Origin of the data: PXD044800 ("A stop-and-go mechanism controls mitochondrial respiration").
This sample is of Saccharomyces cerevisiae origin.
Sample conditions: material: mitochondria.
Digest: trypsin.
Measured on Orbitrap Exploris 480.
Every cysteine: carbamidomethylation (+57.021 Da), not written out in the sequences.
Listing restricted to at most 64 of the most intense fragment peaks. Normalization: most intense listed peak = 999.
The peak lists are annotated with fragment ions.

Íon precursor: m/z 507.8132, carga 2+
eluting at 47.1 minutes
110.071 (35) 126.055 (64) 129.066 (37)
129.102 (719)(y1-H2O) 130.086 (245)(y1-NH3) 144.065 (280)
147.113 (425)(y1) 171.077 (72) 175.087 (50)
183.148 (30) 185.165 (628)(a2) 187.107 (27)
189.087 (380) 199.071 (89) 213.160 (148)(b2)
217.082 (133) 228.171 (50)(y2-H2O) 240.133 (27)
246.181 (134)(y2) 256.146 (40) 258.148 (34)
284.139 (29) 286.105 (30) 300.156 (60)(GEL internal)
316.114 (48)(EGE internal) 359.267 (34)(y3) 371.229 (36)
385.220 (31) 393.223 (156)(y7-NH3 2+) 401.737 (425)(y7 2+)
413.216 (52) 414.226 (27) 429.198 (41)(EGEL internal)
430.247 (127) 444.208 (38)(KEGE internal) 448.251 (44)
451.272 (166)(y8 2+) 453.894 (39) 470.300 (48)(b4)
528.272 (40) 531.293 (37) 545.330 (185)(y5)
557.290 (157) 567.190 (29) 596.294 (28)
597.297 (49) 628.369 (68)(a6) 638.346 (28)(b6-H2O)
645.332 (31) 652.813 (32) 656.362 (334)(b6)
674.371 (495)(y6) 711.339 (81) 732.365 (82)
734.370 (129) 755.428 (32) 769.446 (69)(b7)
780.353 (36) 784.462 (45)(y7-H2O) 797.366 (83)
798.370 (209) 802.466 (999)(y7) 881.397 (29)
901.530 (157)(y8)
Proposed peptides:
- LVKEGELVK (99%)
Modified residues: none | Chemical formula: C46H83N11O14 | Monoisotopic mass: 1013.6121 Da | Share of listed intensity explained: 67% | Backbone bonds with an ion: 7 of 8 | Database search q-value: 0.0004 | Protein's organism: Saccharomyces cerevisiae | Measured neutral mass: 1013.612 Da | Order not shown by the fragments: G5-E6